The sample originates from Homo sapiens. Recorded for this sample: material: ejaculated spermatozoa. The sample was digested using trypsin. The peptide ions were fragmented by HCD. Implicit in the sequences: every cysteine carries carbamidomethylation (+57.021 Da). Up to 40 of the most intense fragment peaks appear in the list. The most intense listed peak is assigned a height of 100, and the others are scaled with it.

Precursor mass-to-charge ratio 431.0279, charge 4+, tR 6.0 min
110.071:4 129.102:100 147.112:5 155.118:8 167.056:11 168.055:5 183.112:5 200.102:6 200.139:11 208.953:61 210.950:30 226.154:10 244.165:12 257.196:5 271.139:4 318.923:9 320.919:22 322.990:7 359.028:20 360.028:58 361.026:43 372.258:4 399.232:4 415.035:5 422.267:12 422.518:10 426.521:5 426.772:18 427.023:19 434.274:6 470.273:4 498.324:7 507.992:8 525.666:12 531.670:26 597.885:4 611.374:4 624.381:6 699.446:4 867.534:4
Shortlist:
1. KAGAAKAKKPAGAAKKPK (almost certain)
Mods: none
Molecular formula: C77H141N25O19
Mass error: -0.6 ppm
Share of listed intensity explained: 47%
Cleavages seen: 11 of 17
Protein match: Histone H1.4 (H1-4, P10412)
Protein positions: 122-139
Precursor neutral mass: 1720.082 Da
Residues whose order the peaks leave open: G3-A5, A7-K8, P10-A11, G12-A14
Fragment assignments: y1-H2O 129.102; y17^3+ 531.670; parent-NH3^4+ isotope 427.023; parent-NH3^4+ 426.772; y2 244.165; b17^3+ 525.666; b2 200.139; y2-H2O 226.154; y16^3+ 507.992; y10^2+ 498.324; y9^2+ 434.274; internal-AGA 200.102; b2-NH3 183.112; y1 147.112; parent-H2O^4+ 426.521; y9 867.534; y12^2+ 597.885; b5 399.232; y3 372.258; b14^2+ 611.374; internal-AGAA 271.139; y7 699.446